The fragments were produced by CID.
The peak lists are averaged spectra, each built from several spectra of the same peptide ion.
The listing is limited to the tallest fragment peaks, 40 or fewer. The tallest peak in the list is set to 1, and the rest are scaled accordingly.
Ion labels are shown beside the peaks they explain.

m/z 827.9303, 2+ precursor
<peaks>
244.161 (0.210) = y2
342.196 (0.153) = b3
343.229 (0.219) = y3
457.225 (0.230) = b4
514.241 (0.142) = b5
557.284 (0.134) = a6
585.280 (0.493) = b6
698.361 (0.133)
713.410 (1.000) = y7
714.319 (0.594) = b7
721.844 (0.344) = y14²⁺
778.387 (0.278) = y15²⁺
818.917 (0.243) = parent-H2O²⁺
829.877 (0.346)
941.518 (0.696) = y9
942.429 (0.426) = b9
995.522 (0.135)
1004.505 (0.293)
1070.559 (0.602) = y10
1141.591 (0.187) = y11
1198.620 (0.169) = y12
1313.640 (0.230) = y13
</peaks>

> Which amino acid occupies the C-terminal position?
Lysine, K.

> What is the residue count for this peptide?
Residue count: 16.

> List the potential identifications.
#1 VLEDGAELDPSSVVPK | almost certain